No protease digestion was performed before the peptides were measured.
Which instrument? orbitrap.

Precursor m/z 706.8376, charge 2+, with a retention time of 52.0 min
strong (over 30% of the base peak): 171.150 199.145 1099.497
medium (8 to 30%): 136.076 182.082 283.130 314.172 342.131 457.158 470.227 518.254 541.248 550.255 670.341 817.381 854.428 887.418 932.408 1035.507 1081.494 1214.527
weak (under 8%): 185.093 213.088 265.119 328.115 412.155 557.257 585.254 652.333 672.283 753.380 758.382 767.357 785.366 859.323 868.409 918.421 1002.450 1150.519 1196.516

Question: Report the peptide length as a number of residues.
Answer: The peptide is 12 residues long.

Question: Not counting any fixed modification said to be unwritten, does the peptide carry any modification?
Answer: Yes (oxidation on M10).

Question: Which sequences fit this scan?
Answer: {"VVDPDEKSIM(+15.99)TY": 0.99}

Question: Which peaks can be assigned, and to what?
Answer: 182.082 = y1 +Y | 283.130 = y2 +T | 758.382 = y6 | 887.418 = y7 +E | 1002.450 = y8 +D | 1099.497 = y9 +P | 550.255 = y9++ | 1214.527 = y10 +D | 199.145 = b2 +VV | 314.172 = b3 +D | 265.119 = y2-H2O | 412.155 = y3-H2O | 1035.507 = y9-CH4SO | 1081.494 = y9-H2O | 518.254 = y9-CH4SO++ | 541.248 = y9-H2O++ | 1196.516 = y10-H2O | 557.257 = b10-NH3++ | 171.150 = a2 | 185.093 = int DP-CO | 213.088 = int DP | 328.115 = int DPD | 342.131 = int PDE | 457.158 = int DPDE | 470.227 = int PDEK | 670.341 = int PDEKSI | 136.076 = imm(Y)

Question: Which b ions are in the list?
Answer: b2 and b3.